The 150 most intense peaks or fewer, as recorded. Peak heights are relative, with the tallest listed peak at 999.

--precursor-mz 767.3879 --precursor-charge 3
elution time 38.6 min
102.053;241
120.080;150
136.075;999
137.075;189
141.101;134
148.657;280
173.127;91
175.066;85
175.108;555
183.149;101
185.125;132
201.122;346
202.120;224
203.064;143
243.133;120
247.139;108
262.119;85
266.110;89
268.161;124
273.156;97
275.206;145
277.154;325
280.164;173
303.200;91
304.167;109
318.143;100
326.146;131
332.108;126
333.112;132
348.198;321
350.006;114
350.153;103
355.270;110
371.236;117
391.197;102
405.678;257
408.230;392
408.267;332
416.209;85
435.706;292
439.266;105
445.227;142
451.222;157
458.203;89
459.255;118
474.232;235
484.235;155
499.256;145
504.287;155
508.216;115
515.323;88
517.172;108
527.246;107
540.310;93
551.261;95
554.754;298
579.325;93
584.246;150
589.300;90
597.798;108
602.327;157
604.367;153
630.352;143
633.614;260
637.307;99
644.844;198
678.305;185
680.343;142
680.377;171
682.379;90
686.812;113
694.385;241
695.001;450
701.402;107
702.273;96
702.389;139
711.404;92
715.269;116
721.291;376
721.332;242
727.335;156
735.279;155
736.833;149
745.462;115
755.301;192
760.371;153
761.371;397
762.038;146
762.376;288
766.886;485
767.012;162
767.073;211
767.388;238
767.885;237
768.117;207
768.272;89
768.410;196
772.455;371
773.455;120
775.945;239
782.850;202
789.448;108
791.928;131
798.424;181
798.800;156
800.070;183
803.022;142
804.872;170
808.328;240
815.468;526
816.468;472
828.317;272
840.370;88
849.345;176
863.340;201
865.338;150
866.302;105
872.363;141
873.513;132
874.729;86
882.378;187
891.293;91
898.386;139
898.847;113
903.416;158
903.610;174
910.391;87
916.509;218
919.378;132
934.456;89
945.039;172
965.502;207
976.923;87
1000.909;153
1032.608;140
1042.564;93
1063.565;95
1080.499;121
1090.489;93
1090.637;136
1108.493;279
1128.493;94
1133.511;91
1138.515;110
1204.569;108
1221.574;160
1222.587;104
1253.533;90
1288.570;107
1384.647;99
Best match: no peptide assigned

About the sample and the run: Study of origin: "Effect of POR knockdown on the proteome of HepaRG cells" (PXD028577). Sample source (organism): Homo sapiens. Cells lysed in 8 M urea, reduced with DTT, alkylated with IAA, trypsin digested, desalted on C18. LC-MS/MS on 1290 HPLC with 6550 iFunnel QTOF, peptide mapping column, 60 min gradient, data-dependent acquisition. The sample: strain: HepaRG; material: differentiated HepaRG cells. Proteolysis: trypsin. The spectra were recorded on 6550 iFunnel Q-TOF LC/MS.